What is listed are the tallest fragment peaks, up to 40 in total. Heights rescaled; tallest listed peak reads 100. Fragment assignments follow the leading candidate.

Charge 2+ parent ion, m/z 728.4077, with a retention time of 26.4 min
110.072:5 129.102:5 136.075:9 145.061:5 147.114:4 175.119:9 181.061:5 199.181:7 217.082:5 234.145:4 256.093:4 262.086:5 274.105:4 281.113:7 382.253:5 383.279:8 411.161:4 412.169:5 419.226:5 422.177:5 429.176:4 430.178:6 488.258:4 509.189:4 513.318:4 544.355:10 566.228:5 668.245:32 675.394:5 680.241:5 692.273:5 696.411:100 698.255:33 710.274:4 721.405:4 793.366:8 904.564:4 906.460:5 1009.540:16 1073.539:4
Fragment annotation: 696.411 parent-CH4SO++; 1009.540 y(9)-CH4SO; 175.119 y(1); 383.279 b(3); 199.181 a(2); 904.564 b(8)-CH4SO; 1073.539 y(9); 488.258 y(4)
ID: LIRPM(+15.99)VLEQGQR
P(correct): 0.90
Formula: C62H110N20O18S | Error: -1.3 ppm | Explained intensity: 41% | Cleavages seen: 3 of 11 | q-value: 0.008 | Residues the ladder does not order: L1-R3, P4-E8, Q9-Q11

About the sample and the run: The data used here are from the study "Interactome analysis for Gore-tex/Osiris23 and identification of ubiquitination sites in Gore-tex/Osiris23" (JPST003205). The origin of the sample is Drosophila melanogaster. Sample details: strain: Schneider 2 (S2) cells; material: cultured cells; medium: Sf-900II serum-free medium. Proteins were digested with trypsin.